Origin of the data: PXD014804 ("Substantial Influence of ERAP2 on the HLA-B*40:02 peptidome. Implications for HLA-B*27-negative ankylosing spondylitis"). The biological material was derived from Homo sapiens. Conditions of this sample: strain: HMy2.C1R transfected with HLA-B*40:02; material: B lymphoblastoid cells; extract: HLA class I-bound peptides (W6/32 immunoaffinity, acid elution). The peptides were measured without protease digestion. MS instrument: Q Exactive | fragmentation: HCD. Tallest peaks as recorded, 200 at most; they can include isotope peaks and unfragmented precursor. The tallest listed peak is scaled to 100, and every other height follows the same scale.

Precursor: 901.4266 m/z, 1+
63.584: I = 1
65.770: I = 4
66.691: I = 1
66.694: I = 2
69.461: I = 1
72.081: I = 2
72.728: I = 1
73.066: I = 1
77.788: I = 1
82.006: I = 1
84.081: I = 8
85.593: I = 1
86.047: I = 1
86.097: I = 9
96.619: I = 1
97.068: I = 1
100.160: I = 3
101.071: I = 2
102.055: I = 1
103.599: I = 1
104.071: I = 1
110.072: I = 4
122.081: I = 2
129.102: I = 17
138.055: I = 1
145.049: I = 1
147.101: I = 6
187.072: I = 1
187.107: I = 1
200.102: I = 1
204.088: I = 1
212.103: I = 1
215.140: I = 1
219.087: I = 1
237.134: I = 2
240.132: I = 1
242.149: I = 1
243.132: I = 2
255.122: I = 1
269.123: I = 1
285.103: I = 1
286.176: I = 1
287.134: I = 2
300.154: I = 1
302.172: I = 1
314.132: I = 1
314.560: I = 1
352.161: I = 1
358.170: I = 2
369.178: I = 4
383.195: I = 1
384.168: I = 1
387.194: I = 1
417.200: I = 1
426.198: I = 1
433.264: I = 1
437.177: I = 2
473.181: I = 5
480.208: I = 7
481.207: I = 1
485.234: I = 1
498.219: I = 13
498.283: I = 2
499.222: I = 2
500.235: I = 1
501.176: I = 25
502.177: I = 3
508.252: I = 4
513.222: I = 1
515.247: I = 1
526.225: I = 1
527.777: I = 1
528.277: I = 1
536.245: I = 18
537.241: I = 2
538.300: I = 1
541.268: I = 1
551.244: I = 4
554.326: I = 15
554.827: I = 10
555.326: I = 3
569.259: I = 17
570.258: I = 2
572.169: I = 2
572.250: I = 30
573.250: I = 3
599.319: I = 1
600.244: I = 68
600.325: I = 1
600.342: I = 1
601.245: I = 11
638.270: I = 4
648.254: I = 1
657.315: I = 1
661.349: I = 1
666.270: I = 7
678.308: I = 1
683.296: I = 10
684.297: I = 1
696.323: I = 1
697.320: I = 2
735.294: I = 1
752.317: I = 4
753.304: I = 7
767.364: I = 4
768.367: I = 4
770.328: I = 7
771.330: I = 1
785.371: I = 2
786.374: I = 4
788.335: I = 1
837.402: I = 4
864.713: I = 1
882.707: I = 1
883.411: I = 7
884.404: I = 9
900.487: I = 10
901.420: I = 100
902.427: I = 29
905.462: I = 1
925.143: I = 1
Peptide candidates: {"[-17.0265]-QEKEANSL": "firm, 99%"}
Molecular formula: C37H60N10O16
Intensity explained: 42%
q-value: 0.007
Species: Homo sapiens
Precursor neutral mass: 900.419 Da
Interpreted peaks:
p: 901.420
p M+1: 902.427
b5: 569.259
b4: 498.219
b6: 683.296
p-NH3: 884.404
immonium L/I: 86.097
immonium K-NH3: 84.081
b6-NH3: 666.270
b7-NH3: 753.304
b7: 770.328
p-H2O: 883.411
b4-H2O: 480.208
b3: 369.178
b7-H2O: 752.317
b5-H2O: 551.244
b5 M+1: 570.258
b4 M+1: 499.222
immonium Q: 101.071
b6 M+1: 684.297
y6: 661.349
b4-H2O M+1: 481.207
y5-H2O: 515.247
b7 M+1: 771.330
immonium E: 102.055